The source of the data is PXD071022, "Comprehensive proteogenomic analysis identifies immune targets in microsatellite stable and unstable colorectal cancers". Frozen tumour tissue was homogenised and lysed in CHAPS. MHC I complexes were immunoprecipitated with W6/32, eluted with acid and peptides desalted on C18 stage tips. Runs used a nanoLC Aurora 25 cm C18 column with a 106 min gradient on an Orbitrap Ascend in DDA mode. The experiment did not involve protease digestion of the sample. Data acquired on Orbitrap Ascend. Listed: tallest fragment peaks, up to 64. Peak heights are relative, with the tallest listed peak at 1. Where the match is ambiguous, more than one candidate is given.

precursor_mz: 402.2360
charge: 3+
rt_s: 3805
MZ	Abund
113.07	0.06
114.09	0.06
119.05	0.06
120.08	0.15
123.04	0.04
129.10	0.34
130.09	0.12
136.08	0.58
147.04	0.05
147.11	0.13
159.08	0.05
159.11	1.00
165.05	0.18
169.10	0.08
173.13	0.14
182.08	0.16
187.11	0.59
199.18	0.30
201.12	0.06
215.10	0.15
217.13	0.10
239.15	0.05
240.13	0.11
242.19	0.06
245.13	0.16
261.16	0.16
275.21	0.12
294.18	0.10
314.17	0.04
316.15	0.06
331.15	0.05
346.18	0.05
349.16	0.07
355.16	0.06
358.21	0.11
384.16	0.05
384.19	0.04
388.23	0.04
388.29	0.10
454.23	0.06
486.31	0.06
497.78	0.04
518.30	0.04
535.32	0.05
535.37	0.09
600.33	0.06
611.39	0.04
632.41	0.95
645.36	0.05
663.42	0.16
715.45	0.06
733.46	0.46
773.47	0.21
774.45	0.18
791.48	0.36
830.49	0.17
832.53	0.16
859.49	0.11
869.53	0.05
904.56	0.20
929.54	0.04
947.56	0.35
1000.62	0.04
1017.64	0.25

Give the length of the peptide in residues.
The peptide has 11 residues.

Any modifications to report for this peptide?
Modifications to report: none.

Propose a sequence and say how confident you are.
GTVDVTPFIKK
Match confidence: very high
Other contenders: nothing close

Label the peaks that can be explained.
120.08 (immonium F); 129.10 (y1-H2O); 130.09 (y1-NH3); 147.11 (y1); 159.08 (b2); 240.13 (b3-H2O); 275.21 (y2); 314.17 (int(VDV)); 316.15 (int(TVD)); 346.18 (int(TPF)); 355.16 (b4-H2O); 358.21 (int(PFI)); 388.29 (y3); 454.23 (b5-H2O); 486.31 (int(PFIK)); 632.41 (y5); 715.45 (y6-H2O); 733.46 (y6); 832.53 (y7); 929.54 (y8-H2O); 947.56 (y8)